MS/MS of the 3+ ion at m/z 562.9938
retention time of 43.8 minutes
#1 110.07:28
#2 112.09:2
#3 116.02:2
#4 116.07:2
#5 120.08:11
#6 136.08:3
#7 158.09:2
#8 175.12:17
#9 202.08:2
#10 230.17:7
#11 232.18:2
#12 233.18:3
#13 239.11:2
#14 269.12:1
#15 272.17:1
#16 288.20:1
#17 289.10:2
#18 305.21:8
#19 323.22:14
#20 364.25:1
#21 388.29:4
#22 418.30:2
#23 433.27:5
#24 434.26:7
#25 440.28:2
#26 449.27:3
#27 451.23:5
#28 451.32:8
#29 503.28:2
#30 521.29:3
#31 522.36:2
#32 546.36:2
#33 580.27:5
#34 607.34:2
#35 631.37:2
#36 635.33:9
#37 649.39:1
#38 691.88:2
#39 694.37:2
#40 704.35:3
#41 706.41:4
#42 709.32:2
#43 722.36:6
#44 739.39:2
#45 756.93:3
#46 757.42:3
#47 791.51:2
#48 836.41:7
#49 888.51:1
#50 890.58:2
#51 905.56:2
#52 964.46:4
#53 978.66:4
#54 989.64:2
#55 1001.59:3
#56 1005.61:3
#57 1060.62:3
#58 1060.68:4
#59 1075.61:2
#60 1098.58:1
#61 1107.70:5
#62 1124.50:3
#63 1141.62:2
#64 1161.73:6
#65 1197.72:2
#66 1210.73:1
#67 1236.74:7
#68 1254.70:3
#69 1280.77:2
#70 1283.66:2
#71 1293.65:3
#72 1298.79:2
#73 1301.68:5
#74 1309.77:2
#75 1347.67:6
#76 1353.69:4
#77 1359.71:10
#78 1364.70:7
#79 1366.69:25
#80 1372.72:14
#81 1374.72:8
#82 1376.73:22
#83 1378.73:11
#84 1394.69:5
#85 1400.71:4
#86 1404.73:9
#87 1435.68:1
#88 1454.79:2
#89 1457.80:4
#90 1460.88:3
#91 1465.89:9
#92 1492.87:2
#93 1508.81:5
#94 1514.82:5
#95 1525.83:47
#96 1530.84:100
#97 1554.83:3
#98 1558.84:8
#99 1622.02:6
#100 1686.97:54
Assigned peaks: 112.09 -> imm(R-NH3), 120.08 -> imm(F), 158.09 -> y1-NH3, 175.12 -> y1, 305.21 -> intact tag, 433.27 -> b1, 451.23 -> y3, 546.36 -> b2, 580.27 -> y4, 709.32 -> y5, 756.93 -> b7 2+, 978.66 -> b3, 1107.70 -> b4, 1141.62 -> y6, 1236.74 -> b5, 1254.70 -> y7, 1686.97 -> parent
ID: (+304.21)-QLK(+304.21)EEFER
Match confidence: high
Modified residues: a TMTpro tag on the N-terminus and a TMTpro tag on K3
Molecular formula: C63[13C]14H125N15[15N]4O22
Calculated mass: 1685.9598 Da
Mass error: -0.1 ppm
Intensity explained: 21%
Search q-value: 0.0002
Source protein: GRIP and coiled-coil domain-containing protein 1 (Gcc1, A6IEA5)
Neutral mass: 1685.960 Da

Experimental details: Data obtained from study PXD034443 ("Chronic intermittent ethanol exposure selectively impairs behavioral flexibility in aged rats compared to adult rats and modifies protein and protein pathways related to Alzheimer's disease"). The sample was sourced from Rattus norvegicus. Recorded for this sample: material: hippocampus; time: young adult (8 weeks old at start); tmt mix: ethanol gavage and water gavage rats; fraction: 24. Enzyme used for proteolysis: trypsin. The instrument used was Q Exactive HF.